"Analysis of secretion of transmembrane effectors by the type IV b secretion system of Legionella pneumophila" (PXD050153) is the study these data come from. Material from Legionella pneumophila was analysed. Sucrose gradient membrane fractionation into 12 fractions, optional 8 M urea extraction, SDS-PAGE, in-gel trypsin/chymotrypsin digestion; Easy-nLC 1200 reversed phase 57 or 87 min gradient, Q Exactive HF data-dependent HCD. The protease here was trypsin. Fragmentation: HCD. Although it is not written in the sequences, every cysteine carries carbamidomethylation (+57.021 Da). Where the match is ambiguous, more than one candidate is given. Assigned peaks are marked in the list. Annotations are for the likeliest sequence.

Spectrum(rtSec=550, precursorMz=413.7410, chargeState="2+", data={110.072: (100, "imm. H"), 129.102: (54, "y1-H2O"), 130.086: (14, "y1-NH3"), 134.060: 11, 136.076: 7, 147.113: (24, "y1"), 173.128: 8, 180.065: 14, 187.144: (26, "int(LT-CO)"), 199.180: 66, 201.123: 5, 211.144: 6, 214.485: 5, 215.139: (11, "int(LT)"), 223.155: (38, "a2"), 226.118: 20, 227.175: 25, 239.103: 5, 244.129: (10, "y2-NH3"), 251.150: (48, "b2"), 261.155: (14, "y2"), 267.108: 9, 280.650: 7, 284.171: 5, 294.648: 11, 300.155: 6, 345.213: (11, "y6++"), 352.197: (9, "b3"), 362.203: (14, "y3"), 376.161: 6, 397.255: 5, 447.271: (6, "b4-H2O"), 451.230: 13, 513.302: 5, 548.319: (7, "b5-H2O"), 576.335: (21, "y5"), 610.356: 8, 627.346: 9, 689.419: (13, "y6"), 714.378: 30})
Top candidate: HLTITNK
Confidence: 99%
Modifications: none
Molecular formula: C36H63N11O11
Backbone bonds with an ion: 6 of 6
Source protein: Elongation factor G (fusA, Q5ZYP6)
Protein positions: 252-258
Residues whose order the peaks leave open: none